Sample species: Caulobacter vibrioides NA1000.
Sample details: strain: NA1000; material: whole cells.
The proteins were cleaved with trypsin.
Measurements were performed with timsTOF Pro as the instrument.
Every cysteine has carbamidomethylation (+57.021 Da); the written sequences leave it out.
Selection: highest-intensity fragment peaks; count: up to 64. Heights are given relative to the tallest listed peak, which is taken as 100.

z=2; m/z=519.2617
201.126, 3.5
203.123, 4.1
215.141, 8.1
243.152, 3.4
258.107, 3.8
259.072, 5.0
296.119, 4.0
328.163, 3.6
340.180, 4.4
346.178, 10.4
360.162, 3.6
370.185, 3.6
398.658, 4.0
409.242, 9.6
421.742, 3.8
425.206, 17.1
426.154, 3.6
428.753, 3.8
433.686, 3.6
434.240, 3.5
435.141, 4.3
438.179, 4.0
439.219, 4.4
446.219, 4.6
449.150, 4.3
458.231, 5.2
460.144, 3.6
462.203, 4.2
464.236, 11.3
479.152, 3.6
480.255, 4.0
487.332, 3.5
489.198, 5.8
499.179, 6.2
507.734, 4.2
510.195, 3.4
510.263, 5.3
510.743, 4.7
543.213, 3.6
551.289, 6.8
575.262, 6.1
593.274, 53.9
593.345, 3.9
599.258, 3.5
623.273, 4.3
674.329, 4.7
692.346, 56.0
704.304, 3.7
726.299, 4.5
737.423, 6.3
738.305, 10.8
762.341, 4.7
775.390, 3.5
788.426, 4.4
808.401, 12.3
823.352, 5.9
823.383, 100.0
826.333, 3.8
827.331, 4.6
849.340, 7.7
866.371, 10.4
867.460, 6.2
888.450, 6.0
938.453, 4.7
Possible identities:
#1 TLMVEETSK - 0.99
Molecular formula: C43H76N10O17S
Mass error: -2.1 ppm
Explained intensity: 51%
Cleavages seen: 4 of 8
Protein: MerR-family transcriptional regulator (CCNA_01840, A0A0H3C8X6)
Position in protein: 463-471
Organism: Caulobacter vibrioides
Residues whose order the peaks leave open: T1-L2, E6-K9
Assignments:
y4	464.236
y5	593.274
y6	692.346
y7	823.383
b2	215.141
b3	346.178
y4-H2O	446.219
y5-H2O	575.262
y6-H2O	674.329
b3-H2O	328.163
precursor-H2O++	510.263
precursor-NH3++	510.743
int MVEE	489.198